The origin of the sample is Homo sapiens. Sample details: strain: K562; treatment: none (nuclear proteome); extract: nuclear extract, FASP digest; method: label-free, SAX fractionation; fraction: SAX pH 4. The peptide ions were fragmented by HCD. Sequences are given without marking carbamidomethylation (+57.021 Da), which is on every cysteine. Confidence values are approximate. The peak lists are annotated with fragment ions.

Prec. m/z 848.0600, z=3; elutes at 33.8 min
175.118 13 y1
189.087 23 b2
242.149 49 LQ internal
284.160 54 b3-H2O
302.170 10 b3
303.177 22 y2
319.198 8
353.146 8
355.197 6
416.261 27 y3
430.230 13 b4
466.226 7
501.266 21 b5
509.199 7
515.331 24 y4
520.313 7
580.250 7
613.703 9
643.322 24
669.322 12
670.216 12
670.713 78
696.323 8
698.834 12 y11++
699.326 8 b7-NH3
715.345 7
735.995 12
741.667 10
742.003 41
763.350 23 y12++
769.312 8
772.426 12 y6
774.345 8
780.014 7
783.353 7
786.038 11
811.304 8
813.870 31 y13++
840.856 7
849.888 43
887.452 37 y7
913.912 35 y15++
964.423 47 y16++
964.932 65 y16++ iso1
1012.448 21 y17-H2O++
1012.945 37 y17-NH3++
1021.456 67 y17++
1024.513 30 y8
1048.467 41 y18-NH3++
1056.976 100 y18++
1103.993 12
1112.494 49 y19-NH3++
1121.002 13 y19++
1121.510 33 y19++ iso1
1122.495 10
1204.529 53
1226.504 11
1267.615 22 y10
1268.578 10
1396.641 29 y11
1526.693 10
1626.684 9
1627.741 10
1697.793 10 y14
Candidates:
  TSLQANTEATEENEHDEQVLQR 99%
Formula: C102H164N32O44
Theoretical neutral mass: 2541.1579 Da
Precursor mass error: +0.1 ppm
Intensity explained: 67%
Bond coverage: 18 of 21
Source protein: Pericentriolar material 1 protein (PCM1, Q15154)
Position in protein: 1820-1841
Protein's organism: Homo sapiens
Measured neutral mass: 2541.158 Da